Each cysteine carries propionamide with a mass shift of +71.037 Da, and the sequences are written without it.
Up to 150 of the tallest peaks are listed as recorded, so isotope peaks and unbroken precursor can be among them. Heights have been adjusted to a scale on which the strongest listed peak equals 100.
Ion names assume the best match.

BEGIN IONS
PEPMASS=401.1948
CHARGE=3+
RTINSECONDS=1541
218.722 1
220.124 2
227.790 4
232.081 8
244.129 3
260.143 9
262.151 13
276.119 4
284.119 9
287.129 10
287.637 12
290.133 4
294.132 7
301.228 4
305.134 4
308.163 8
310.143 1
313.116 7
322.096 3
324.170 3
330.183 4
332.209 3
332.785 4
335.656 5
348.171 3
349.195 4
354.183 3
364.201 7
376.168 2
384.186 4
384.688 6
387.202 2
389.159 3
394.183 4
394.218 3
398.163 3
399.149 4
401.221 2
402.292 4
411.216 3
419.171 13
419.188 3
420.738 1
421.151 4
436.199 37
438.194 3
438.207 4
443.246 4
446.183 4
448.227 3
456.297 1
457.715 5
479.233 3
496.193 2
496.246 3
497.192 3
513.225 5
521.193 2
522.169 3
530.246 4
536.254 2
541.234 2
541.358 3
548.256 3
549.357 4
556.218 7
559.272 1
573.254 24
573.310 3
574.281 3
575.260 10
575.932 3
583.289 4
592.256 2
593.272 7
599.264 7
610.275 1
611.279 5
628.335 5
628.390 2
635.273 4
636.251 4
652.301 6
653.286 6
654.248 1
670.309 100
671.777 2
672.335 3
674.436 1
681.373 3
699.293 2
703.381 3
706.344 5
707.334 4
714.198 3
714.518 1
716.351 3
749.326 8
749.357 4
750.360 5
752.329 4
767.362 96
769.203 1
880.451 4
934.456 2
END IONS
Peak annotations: 262.151: y2 | 436.199: y3 | 573.254: y4 | 287.129: y4(2+) | 670.309: y5 | 335.656: y5(2+) | 767.362: y6 | 384.186: y6(2+) | 880.451: y7 | 419.171: y3-NH3 | 652.301: y5-H2O | 653.286: y5-NH3 | 749.357: y6-H2O | 496.193: internal-PHCS
Candidates, best first:
- GYTLPPHCSR (prob. 0.99)
Theoretical neutral mass: 1200.5710 Da
Precursor mass error: -7.0 ppm
Intensity explained: 49%
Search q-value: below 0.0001

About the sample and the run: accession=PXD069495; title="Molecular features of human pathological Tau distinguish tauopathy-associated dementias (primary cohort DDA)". Organism: Homo sapiens. Experimental condition: material: cerebral cortex; clinical group: chronic traumatic encephalopathy; extract: sarkosyl-insoluble fraction. The proteins underwent trypsin digestion. MS instrument: timsTOF Pro.